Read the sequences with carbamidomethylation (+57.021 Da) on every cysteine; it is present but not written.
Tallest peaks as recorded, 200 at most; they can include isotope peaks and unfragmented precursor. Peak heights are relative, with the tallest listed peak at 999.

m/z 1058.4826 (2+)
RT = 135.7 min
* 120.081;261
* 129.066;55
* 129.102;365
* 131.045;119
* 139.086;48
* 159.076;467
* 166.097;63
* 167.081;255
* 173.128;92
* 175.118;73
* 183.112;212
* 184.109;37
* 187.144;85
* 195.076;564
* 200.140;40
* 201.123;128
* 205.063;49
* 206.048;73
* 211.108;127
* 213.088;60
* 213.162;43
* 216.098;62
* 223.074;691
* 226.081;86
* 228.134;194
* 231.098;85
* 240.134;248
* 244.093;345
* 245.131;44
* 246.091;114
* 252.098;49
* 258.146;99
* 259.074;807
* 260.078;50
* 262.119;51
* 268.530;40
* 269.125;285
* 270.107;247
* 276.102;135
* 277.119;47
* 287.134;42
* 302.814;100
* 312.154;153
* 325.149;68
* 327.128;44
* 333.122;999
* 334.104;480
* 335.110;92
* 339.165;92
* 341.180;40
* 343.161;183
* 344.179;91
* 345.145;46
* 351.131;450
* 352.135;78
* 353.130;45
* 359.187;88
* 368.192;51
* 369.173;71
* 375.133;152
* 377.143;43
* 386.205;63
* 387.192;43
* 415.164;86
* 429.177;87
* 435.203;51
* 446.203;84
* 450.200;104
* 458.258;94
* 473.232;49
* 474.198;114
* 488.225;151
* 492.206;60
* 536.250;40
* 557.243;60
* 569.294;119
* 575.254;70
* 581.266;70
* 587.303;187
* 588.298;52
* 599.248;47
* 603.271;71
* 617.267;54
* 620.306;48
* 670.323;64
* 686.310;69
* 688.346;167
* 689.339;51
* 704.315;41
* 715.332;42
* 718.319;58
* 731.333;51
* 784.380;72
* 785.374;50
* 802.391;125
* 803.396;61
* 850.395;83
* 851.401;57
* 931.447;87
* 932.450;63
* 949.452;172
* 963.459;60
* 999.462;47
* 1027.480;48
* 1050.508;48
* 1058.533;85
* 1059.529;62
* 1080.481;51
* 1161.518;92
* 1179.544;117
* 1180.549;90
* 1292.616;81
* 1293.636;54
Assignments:
120.081: imm(F)
159.076: y2-CH4SO
173.128: a2
183.112: b2-H2O
201.123: b2
205.063: y2-H2O
223.074: y2
287.134: y3-CH4SO
312.154: b3-H2O
325.149: int(NEV-H2O)
333.122: y3-H2O
334.104: y3-NH3
335.110: y3-NH3 isotope
343.161: int(NEV)
344.179: int(TEL)
351.131: y3
352.135: y3 isotope
375.133: int(MNE)
450.200: y4
458.258: b4
473.232: int(KETN)
474.198: int(MNEV)
492.206: int(ETNF)
569.294: b5-H2O
581.266: b10-H2O(2+)
587.303: b5
688.346: b6
784.380: b7-H2O
785.374: b7-NH3
802.391: b7
803.396: b7 isotope
931.447: b8-H2O
932.450: b8-H2O isotope
949.452: b8
1050.508: b9
1161.518: b10-H2O
1179.544: b10
1180.549: b10 isotope
1292.616: b11
Proposed sequence: VTEKETNFTELMNEVQM[Oxidation]G, 99%
Mods: oxidation on M17
Chemical formula: C88H142N22O34S2
Calculated monoisotopic mass: 2114.9500 Da
Explained intensity: 47%
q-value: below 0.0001
Source protein: Trigger factor (tig, B4EU52)
Position in protein: 417-434
Precursor neutral mass: 2114.951 Da
Order not fixed by the main ion series: V1-T2, E3-K4, M12-E14, M17-G18

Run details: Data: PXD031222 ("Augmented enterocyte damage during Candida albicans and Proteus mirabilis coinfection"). The study's record names Candida albicans and Proteus mirabilis HI4320. Recorded for this sample: strain: HI4320; medium: KBM cell culture medium; treatment: none (unconditioned medium); time: 5 h. Digestion of the proteins employed trypsin. The mass spectrometer was Q Exactive HF.